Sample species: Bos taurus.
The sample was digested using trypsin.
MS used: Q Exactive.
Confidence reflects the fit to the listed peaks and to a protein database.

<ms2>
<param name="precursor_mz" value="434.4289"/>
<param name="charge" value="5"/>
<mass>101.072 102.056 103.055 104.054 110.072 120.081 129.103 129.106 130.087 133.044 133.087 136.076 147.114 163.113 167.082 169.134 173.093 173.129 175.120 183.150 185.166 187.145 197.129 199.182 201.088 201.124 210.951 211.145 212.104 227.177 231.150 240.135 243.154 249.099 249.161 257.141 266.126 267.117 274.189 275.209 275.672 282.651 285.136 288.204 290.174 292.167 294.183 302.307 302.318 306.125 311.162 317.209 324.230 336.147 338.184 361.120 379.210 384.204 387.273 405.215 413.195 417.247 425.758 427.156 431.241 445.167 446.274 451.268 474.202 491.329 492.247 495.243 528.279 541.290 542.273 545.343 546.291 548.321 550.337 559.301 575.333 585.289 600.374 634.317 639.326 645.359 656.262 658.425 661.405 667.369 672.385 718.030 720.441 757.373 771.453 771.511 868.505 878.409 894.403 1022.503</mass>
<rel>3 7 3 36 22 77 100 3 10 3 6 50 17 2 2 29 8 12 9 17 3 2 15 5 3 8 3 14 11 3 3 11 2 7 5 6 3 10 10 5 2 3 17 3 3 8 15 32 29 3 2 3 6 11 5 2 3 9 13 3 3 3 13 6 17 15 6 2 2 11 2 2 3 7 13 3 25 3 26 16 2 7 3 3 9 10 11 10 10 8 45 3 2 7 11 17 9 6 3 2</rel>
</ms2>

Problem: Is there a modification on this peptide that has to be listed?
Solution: Yes. Modification list: carbamidomethylation on C6.

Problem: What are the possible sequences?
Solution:
#1 MYKAEC(+57.02)LEKFPVIQHFK: 99%

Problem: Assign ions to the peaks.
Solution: imm. Q = 101.072; imm. E = 102.056; imm. M = 104.054; imm. H = 110.072; imm. F = 120.081; y1-18 = 129.103; y1-17 = 130.087; imm. C(cam) = 133.044; imm. Y = 136.076; y1 = 147.114; b3(2+) = 212.104; a2 = 267.117; y7(3+) = 290.174; y2 = 294.183; int(AEC(+57.02)) = 361.120; int(IQH) = 379.210; int(EKF) = 405.215; int(QHF) = 413.195; y3 = 431.241; int(AEC(+57.02)L) = 474.202; int(YKAE) = 492.247; y4-18 = 541.290; y4-17 = 542.273; y4 = 559.301; int(PVIQH) = 575.333; y5 = 672.385; y6 = 771.453; y7 = 868.505

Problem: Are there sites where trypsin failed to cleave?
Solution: 2 (after K3 and K9).

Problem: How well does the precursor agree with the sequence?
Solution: Using the theoretical m/z of 434.4264, one obtains an error of +5.7 ppm.

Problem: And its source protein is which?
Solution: Serine/threonine-protein phosphatase 2A activator (PTPA, Q2KJ44), residues 294 to 310.

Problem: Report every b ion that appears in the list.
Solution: b3.